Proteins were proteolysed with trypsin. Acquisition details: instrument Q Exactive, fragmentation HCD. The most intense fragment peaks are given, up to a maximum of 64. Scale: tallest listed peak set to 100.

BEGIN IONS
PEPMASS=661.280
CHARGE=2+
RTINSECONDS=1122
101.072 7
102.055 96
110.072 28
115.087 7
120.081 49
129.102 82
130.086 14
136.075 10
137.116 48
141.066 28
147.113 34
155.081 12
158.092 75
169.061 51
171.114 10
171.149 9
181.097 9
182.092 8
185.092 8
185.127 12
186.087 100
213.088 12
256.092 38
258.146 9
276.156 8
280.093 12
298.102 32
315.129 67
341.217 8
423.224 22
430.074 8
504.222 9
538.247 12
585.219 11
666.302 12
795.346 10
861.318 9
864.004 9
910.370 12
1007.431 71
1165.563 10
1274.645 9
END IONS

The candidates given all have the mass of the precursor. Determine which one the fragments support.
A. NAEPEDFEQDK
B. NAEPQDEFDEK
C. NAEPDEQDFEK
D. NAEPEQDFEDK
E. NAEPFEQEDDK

Answer: C
The number of matched b and y ions is 7 for A, 8 for B, 11 for C, 7 for D and 6 for E.

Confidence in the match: confident
Matched peaks:
m/z 101.072: imm. Q
m/z 102.055: imm. E
m/z 120.081: imm. F
m/z 129.102: y1-H2O
m/z 130.086: y1-NH3
m/z 147.113: y1
m/z 158.092: a2
m/z 169.061: b2-NH3
m/z 185.092: int. PD-CO
m/z 186.087: b2
m/z 213.088: int. PD
m/z 258.146: y2-H2O
m/z 276.156: y2
m/z 298.102: b3-NH3
m/z 315.129: b3
m/z 423.224: y3
m/z 504.222: y8++
m/z 538.247: y4
m/z 666.302: y5
m/z 795.346: y6
m/z 910.370: y7
m/z 1007.431: y8